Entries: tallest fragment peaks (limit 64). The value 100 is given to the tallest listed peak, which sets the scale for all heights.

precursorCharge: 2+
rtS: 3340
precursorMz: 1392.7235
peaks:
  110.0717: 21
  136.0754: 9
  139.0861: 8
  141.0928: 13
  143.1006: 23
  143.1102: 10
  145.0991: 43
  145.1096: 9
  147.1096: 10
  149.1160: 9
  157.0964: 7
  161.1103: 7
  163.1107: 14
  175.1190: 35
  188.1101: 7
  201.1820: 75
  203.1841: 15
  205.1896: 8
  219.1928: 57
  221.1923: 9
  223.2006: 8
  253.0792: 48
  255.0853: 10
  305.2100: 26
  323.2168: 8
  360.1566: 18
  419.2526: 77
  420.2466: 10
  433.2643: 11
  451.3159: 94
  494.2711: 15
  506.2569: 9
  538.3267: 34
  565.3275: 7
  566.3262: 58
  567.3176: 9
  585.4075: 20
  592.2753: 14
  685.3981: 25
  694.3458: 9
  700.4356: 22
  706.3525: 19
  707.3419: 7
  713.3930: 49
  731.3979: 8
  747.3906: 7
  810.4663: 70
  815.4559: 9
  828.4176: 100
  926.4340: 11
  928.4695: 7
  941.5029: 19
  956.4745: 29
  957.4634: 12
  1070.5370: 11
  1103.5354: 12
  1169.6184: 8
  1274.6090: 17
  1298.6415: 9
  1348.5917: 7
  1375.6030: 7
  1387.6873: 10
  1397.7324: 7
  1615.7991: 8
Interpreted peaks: 451.3159 y1 +K[iTRAQ8plex], 810.4663 y4 +PFD, 941.5029 y5 +M, 1070.5370 y6 +E, 1169.6184 y7 +V, 1298.6415 y8 +E, 1397.7324 y9 +V, 419.2526 b1 +[iTRAQ8plex]-N, 566.3262 b2 +F, 713.3930 b3 +F, 828.4176 b4 +N[Deamidated], 956.4745 b5 +Q, 1103.5354 b6 +F, 1274.6090 b8 +GN, 1387.6873 b9 +I, 1615.7991 b11 +VE, 747.3906 y10-17^2, 538.3267 a2, 685.3981 a3, 360.1566 internal VEM, 305.2100 intact tag
Best hit: [iTRAQ8plex]-NFFN[Deamidated]QFGNIVEVEMPFDK[iTRAQ8plex]
ID confidence: 90%
Mods: an iTRAQ 8-plex tag on the N-terminus, deamidation on N4 and an iTRAQ 8-plex tag on K18; Molecular formula: C115[13C]14H190N28[15N]2O36S; Backbone bonds with an ion: 14 of 17; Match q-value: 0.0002; Species: Penaeus vannamei; Stretches of unproven order: G7-N8, P15-D17

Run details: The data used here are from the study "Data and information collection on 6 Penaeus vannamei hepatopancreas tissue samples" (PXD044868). The sample material stems from Penaeus vannamei. Sample conditions: material: hepatopancreas; treatment: white spot syndrome virus infection; time: 12 h post infection. The protease used was trypsin. Which instrument? Q Exactive HF.